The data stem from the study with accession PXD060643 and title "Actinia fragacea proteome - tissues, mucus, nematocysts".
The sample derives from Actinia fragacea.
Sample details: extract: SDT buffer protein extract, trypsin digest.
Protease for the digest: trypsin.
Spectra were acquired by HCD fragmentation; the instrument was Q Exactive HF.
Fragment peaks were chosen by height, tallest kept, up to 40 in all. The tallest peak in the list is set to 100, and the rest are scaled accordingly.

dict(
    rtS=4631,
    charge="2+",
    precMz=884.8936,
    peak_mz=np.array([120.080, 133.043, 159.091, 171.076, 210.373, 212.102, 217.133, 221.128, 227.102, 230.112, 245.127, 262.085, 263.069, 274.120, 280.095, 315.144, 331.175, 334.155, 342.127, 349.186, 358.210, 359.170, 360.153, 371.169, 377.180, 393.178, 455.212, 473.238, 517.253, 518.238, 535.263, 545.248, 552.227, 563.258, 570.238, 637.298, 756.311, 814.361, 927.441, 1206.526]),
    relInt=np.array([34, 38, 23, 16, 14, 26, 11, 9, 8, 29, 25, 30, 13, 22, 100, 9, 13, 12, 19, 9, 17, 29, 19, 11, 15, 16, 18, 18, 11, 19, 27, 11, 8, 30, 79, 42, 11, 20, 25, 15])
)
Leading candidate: GATFWPEDIDPFLC[Carbamidomethyl]T
Reliability: 90%
PTMs: carbamidomethylation on C14; Elemental formula: C82H113N17O25S; Theoretical neutral mass: 1767.7814 Da; Mass error: -5.0 ppm; Bonds covered: 6 of 14; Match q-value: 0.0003; Neutral mass: 1767.773 Da; Order taken from the database: G1-T3, P6-D10, P11-F12, C14-T15
Explained peaks: 120.08 F immonium, 133.04 C(cam) immonium, 159.09 W immonium, 212.10 b(3)-H2O, 217.13 internal PF-CO, 227.10 internal PE, 230.11 b(3), 245.13 internal PF, 262.09 y(2)-H2O, 274.12 internal LC[Carbamidomethyl], 280.10 y(2), 334.16 internal FW, 342.13 internal PED, 349.19 a(4), 358.21 internal PFL, 359.17 b(4)-H2O, 360.15 internal DPF, 377.18 b(4), 393.18 y(3), 455.21 internal PEDI, 473.24 internal IDPF, 518.24 internal PFLC[Carbamidomethyl], 535.26 a(5), 545.25 b(5)-H2O, 563.26 b(5), 570.24 internal PEDID, 637.30 y(5), 1206.53 y(10)